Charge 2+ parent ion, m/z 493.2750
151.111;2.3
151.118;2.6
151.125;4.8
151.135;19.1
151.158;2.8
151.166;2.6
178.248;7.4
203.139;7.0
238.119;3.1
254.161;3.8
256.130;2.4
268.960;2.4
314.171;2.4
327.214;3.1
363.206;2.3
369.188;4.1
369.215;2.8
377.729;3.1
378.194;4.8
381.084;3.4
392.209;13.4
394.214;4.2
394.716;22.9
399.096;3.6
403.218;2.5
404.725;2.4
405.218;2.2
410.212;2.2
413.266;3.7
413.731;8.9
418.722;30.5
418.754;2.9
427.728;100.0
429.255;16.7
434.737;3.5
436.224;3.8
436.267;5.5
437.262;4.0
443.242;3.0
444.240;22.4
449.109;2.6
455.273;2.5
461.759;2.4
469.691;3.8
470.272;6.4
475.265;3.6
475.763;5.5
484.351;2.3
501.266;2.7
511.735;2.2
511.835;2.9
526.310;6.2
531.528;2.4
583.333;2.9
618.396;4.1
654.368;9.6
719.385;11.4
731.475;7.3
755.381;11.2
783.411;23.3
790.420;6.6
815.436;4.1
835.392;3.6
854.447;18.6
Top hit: AVRQAGAEAL, 0.99
PTMs: none; Chemical formula: C41H72N14O14; Monoisotopic mass: 984.5352 Da; Taxon: Homo sapiens
Fragment matches:
151.111;2.3 = ?
151.118;2.6 = ?
151.125;4.8 = ?
151.135;19.1 = ?
151.158;2.8 = ?
151.166;2.6 = ?
178.248;7.4 = ?
203.139;7.0 = y2
238.119;3.1 = ?
254.161;3.8 = ?
256.130;2.4 = ?
268.960;2.4 = ?
314.171;2.4 = y3-H2O
327.214;3.1 = b3
363.206;2.3 = ?
369.188;4.1 = ?
369.215;2.8 = ?
377.729;3.1 = ?
378.194;4.8 = ?
381.084;3.4 = ?
392.209;13.4 = b8++
394.214;4.2 = ?
394.716;22.9 = ?
399.096;3.6 = ?
403.218;2.5 = y4
404.725;2.4 = ?
405.218;2.2 = ?
410.212;2.2 = ?
413.266;3.7 = ?
413.731;8.9 = ?
418.722;30.5 = b9-H2O++
418.754;2.9 = ?
427.728;100.0 = b9++
429.255;16.7 = ?
434.737;3.5 = ?
436.224;3.8 = ?
436.267;5.5 = ?
437.262;4.0 = b4-H2O
443.242;3.0 = ?
444.240;22.4 = ?
449.109;2.6 = ?
455.273;2.5 = b4
461.759;2.4 = ?
469.691;3.8 = ?
470.272;6.4 = ?
475.265;3.6 = ?
475.763;5.5 = ?
484.351;2.3 = ?
501.266;2.7 = ?
511.735;2.2 = ?
511.835;2.9 = ?
526.310;6.2 = b5
531.528;2.4 = ?
583.333;2.9 = b6
618.396;4.1 = ?
654.368;9.6 = b7
719.385;11.4 = ?
731.475;7.3 = ?
755.381;11.2 = ?
783.411;23.3 = b8
790.420;6.6 = ?
815.436;4.1 = y8
835.392;3.6 = ?
854.447;18.6 = b9
Further peaks fit a co-eluting peptide: SPALKTTRL (2+, m/z 493.80): 256.130 [b3]; 369.215 [b4]; 618.396 [y5]; 731.475 [y6]

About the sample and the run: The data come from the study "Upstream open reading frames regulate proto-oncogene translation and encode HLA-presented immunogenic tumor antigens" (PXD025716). organism=Homo sapiens. The peptides were measured without protease digestion. Fragmentation used: CID.